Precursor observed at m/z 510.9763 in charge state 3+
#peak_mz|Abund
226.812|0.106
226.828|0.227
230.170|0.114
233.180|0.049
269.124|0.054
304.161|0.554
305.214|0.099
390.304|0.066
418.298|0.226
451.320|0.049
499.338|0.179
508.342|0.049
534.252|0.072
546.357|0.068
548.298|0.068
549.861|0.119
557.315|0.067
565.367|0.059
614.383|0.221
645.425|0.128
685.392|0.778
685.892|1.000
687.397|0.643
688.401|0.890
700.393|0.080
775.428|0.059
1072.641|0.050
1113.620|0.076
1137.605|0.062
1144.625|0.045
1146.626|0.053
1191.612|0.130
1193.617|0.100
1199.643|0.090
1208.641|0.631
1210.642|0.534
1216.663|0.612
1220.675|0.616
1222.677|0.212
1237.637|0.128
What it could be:
#1 [+304.2071]-IFK[+304.2071]TEER, almost certain
Elemental formula: C57[13C]14H117N13[15N]4O19; Theoretical neutral mass: 1529.9063 Da; Share of listed intensity explained: 19%; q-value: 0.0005; From protein: Molybdopterin oxidoreductase, iron-sulfur binding subunit (hmoA, Q6MML9); Residues: 984-990; Taxon: Bdellovibrio bacteriovorus; Measured neutral mass: 1529.907 Da; Residues the ladder does not order: E6-R7
Fragment matches: 304.161 -> y2, 305.214 -> intact tag, 390.304 -> a1, 418.298 -> b1, 499.338 -> b3^2, 534.252 -> y4, 549.861 -> b4^2, 557.315 -> y6^2, 565.367 -> b2, 614.383 -> b5^2, 1113.620 -> y6

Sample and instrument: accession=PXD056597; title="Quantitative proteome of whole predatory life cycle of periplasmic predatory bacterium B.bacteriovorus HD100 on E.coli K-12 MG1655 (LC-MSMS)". The sample was sourced from Bdellovibrio bacteriovorus HD100. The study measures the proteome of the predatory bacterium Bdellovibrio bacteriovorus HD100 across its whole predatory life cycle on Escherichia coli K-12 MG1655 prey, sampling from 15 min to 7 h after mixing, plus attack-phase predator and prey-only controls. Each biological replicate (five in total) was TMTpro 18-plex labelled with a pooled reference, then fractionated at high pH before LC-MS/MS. The sample: strain: HD100 and K-12 MG1655; material: cell pellet; genotype: wild type; medium: Ca/HEPES buffer. enzyme=trypsin. Instrument for these spectra: Orbitrap Fusion Lumos.